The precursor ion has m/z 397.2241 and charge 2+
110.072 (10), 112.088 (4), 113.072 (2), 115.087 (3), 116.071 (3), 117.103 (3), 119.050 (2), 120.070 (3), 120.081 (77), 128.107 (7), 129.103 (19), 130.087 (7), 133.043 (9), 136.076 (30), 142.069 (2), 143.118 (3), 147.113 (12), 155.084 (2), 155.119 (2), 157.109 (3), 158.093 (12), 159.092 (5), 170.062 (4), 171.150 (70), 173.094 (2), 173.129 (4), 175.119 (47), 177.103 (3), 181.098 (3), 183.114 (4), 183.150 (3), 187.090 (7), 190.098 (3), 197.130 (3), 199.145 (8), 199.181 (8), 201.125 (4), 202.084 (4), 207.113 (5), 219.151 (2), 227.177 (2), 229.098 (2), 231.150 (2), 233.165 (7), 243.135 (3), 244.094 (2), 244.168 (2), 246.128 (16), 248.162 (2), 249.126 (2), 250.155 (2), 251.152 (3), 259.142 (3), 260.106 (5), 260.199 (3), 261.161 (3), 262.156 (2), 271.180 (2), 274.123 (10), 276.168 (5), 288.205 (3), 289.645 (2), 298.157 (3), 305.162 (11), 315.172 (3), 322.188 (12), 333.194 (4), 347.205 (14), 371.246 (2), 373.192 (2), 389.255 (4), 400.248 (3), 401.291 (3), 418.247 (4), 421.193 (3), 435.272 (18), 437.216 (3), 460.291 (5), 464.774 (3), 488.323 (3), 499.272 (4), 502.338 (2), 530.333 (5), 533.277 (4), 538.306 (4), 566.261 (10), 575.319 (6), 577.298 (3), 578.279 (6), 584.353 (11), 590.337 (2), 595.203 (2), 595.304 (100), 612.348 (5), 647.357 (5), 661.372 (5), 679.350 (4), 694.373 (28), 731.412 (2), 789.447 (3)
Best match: VMAGFLR (80%); or none of these (20%)
Neutral mass: 792.434 Da
Assignments: immonium R-NH3 112.088 | immonium F 120.081 | y1-H2O+ 157.109 | y1-NH3+ 158.093 | y1+ 175.119 | int(MAG) 260.106 | y2-NH3+ 271.180 | y2+ 288.205 | y3-NH3+ 418.247 | y3+ 435.272 | y6+ 694.373

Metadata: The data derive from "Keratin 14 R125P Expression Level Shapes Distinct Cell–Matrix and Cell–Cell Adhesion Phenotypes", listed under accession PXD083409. The sample comes from Homo sapiens. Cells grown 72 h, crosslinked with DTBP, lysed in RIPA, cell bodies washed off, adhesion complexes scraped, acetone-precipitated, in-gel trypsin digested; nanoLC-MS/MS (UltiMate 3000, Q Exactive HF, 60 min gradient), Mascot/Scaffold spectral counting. The sample: material: integrin adhesion complexes from keratinocytes; time: 72 h culture; extract: DTBP-crosslinked integrin adhesion complex isolation, in-gel trypsin digestion. Protease for the digest: trypsin. The instrument in this experiment was Q Exactive HF.